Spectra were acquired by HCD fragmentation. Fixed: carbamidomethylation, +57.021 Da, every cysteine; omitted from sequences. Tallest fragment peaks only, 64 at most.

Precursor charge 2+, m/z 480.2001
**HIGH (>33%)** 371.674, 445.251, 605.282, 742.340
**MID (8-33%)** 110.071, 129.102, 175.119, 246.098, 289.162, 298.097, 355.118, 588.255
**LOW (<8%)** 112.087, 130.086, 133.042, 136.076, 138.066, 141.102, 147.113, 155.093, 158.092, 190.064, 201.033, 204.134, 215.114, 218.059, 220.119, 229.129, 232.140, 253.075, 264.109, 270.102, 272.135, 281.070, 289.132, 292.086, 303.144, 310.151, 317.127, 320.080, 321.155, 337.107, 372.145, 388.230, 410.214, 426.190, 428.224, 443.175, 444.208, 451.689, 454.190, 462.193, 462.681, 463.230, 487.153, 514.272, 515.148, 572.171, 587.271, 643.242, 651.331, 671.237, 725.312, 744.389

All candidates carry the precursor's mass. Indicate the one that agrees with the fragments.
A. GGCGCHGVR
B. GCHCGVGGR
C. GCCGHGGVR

Selected: B, GCHCGVGGR. Tally of matched b and y ions: 2 for A, 15 for B and 7 for C.

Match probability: 99%
Assigned peaks:
110.071 Imm-H
112.087 Imm-R-17
133.042 Imm-C(cam)
158.092 y1-17
175.119 y1
190.064 a2
215.114 y2-17
218.059 b2
232.140 y2
270.102 int CH-28
272.135 y3-17
289.162 y3
298.097 int CH
303.144 y6(2+)
317.127 int CGV
337.107 b3-18
355.118 b3
371.674 y7(2+)
388.230 y4
428.224 y5-17
443.175 y8-17(2+)
445.251 y5
451.689 y8(2+)
487.153 a4
515.148 b4
572.171 b5
588.255 y6-17
605.282 y6
643.242 a6
671.237 b6
725.312 y7-17
742.340 y7